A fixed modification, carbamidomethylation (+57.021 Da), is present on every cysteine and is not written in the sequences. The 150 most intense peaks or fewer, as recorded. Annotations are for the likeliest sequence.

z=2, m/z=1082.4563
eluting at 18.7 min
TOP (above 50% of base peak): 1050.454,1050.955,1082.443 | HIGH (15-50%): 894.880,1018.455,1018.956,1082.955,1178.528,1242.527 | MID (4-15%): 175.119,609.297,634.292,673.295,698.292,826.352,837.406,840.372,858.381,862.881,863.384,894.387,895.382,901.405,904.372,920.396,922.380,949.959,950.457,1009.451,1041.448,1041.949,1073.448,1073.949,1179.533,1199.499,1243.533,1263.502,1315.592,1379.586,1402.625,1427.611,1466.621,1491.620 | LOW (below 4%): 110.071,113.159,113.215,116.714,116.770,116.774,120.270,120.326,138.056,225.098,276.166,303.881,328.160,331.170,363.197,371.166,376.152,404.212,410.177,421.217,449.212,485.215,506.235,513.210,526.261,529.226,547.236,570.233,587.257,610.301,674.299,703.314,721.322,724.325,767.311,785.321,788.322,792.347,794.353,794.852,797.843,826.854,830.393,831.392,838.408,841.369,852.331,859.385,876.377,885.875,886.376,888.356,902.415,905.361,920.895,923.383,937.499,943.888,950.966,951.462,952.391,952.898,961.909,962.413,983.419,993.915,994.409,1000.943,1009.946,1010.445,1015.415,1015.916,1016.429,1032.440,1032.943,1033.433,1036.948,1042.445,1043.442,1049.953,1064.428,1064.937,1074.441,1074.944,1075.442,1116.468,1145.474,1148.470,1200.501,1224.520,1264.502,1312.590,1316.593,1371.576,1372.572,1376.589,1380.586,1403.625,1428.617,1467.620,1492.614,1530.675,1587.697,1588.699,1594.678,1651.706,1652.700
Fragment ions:
175.12 y1
276.17 y2
363.20 y3
526.26 y4
673.30 y5
788.32 y6
901.41 y7
1016.43 y8
1145.47 y9
1242.53 y10
1379.59 y11
1466.62 y12
1594.68 y13
797.84 y13(2+)
1651.71 y14
826.35 y14(2+)
894.88 y15(2+)
952.39 y16(2+)
376.15 b3
513.21 b4
570.23 b5
698.29 b6
785.32 b7
922.38 b8
1148.47 b10
1263.50 b11
1376.59 b12
1491.62 b13
609.30 y5-CH4SO
724.33 y6-CH4SO
837.41 y7-CH4SO
1178.53 y10-CH4SO
1224.52 y10-H2O
1315.59 y11-CH4SO
1402.63 y12-CH4SO
1530.68 y13-CH4SO
1587.70 y14-CH4SO
794.35 y14-CH4SO(2+)
862.88 y15-CH4SO(2+)
885.88 y15-H2O(2+)
920.40 y16-CH4SO(2+)
943.89 y16-NH3(2+)
449.21 b4-CH4SO
506.24 b5-CH4SO
634.29 b6-CH4SO
721.32 b7-CH4SO
767.31 b7-H2O
858.38 b8-CH4SO
904.37 b8-H2O
905.36 b8-NH3
1199.50 b11-CH4SO
1312.59 b12-CH4SO
1427.61 b13-CH4SO
485.22 a4
894.39 a8
1050.45 precursor-CH4SO(2+)
1073.45 precursor-H2O(2+)
410.18 HGQS internal
110.07 Imm-H
610.30 y5-CH4SO M+1
674.30 y5 M+1
794.85 y14-CH4SO(2+) M+1
826.85 y14(2+) M+1
838.41 y7-CH4SO M+1
859.39 b8-CH4SO M+1
863.38 y15-CH4SO(2+) M+1
886.38 y15-H2O(2+) M+1
895.38 y15(2+) M+1
902.42 y7 M+1
920.90 y16-CH4SO(2+) M+1
923.38 b8 M+1
952.90 y16(2+) M+1
1050.96 precursor-CH4SO(2+) M+1
1073.95 precursor-H2O(2+) M+1
1179.53 y10-CH4SO M+1
1200.50 b11-CH4SO M+1
1243.53 y10 M+1
1264.50 b11 M+1
1316.59 y11-CH4SO M+1
1380.59 y11 M+1
1403.63 y12-CH4SO M+1
1428.62 b13-CH4SO M+1
1467.62 y12 M+1
1492.61 b13 M+1
1588.70 y14-CH4SO M+1
1652.70 y14 M+1
Leading candidate: LM(+15.99)DHGQSHPEDIDM(+15.99)YSTR, 99%
Formula: C88H134N26O34S2; Calculated monoisotopic mass: 2162.8997 Da; Share of listed intensity explained: 65%; Bonds covered: 16 of 17; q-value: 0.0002; From protein: MICOS complex subunit MIC27 (APOOL, Q6UXV4); Location: 250-267; Protein's organism: Homo sapiens; Measured neutral mass: 2162.898 Da

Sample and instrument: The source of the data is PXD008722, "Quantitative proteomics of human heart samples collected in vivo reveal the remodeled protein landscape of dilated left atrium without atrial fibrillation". The sample material stems from Homo sapiens. Conditions of this sample: material: right atrium biopsy; clinical group: mitral valve regurgitation; fraction: 11. Proteolytic enzyme: trypsin. Acquisition: HCD on Q Exactive.